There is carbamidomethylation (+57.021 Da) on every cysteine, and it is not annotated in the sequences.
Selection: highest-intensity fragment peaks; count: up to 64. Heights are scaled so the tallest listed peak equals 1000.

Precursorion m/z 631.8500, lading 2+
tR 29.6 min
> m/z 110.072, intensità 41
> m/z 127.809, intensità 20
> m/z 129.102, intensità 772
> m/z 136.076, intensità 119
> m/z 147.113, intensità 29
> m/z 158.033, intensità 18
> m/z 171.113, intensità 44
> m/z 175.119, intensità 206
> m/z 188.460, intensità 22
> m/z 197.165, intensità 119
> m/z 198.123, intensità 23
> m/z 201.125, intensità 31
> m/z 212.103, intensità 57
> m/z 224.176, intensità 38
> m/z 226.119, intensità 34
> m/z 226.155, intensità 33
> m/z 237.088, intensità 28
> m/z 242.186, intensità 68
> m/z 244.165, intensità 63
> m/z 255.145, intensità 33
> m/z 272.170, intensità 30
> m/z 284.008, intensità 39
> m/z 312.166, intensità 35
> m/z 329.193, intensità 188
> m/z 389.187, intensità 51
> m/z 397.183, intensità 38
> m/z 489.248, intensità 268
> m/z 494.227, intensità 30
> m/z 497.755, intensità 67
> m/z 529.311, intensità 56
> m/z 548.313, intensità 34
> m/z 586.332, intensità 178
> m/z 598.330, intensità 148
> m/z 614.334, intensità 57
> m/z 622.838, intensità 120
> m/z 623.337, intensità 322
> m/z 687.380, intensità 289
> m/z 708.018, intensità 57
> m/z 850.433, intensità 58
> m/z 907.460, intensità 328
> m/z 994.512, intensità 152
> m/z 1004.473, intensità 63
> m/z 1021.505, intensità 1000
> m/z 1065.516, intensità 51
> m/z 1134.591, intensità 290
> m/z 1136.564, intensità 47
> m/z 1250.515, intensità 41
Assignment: KINGYTGPGTVR
Reliability: 90%
Molecular formula: C55H91N17O17
Explained intensity: 54%
Backbone bonds with an ion: 7 of 11
Neutral mass: 1261.685 Da
Ion assignments: 136.076 = imm Y, 175.119 = y1, 201.125 = TV internal, 212.103 = GPG internal, 224.176 = b2-18, 242.186 = b2, 529.311 = y5, 586.332 = y6, 622.838 = precursor-18^2+, 623.337 = precursor-17^2+, 687.380 = y7, 907.460 = y9, 1004.473 = y10-17, 1021.505 = y10, 1134.591 = y11

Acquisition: Material from Homo sapiens was analysed. The data were collected using HCD fragmentation.